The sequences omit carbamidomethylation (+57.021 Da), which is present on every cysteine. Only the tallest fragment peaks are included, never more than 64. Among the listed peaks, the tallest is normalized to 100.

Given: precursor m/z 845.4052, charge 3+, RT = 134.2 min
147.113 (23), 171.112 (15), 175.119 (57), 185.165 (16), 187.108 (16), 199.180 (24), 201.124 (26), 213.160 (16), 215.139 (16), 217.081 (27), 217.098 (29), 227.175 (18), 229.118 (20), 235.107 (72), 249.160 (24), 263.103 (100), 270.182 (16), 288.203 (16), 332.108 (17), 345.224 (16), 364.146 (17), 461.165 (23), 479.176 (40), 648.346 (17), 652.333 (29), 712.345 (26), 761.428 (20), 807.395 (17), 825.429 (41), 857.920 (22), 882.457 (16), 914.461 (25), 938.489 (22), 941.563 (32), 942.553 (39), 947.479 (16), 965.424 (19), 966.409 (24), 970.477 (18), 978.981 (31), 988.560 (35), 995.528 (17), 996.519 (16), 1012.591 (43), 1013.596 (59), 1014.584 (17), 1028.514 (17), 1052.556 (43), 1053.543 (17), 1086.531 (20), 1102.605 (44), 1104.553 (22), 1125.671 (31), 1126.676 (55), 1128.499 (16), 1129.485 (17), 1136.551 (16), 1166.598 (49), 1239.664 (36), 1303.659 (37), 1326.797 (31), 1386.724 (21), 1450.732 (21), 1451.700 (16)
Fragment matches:
| m/z | ion |
|---|---|
| 175.12 | y1+ |
| 288.20 | y2+ |
| 712.35 | y5+ |
| 825.43 | y6+ |
| 995.53 | y8+ |
| 1052.56 | y9+ |
| 1166.60 | y10+ |
| 1303.66 | y11+ |
| 652.33 | y11++ |
| 1450.73 | y12+ |
| 807.40 | y13++ |
| 857.92 | y14++ |
| 914.46 | y15++ |
| 978.98 | y16++ |
| 1028.51 | y17++ |
| 1136.55 | y19++ |
| 263.10 | b2+ |
| 364.15 | b3+ |
| 479.18 | b4+ |
| 648.35 | y5-CH4SO+ |
| 761.43 | y6-CH4SO+ |
| 988.56 | y9-CH4SO+ |
| 1102.61 | y10-CH4SO+ |
| 1239.66 | y11-CH4SO+ |
| 1386.72 | y12-CH4SO+ |
| 970.48 | y16-NH3++ |
| 996.52 | y17-CH4SO++ |
| 1104.55 | y19-CH4SO++ |
| 461.17 | b4-H2O+ |
| 235.11 | a2+ |
| 171.11 | int. GI |
| 199.18 | int. IL-CO |
| 201.12 | int. VE-CO |
| 215.14 | int. LT |
| 217.08 | int. DT |
| 227.18 | int. IL |
| 229.12 | int. VE |
| 332.11 | int. DTD |
Suggested sequence: FDTDVELTYFHNGGILNYM[+15.9949]IR (almost certain)
Modified residues: oxidation on M19
Elemental formula: C115H168N28O35S
Explained intensity: 63%
Cleavages seen: 16 of 20
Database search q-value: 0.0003
Protein: Cytoplasmic aconitate hydratase (Aco1, Q63270)
Neutral mass: 2533.194 Da

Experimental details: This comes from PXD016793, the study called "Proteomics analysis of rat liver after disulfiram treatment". The sample was sourced from Rattus norvegicus. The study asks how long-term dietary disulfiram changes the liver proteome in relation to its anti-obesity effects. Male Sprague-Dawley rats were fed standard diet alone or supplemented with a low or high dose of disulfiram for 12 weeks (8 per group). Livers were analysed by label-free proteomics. Experimental condition: strain: Sprague-Dawley; material: liver; treatment: disulfiram; dose: 100 mg/kg body weight; medium: standard diet; time: 12 weeks. The digestion used trypsin. The fragmentation method was HCD, and the measurements were made on Q Exactive.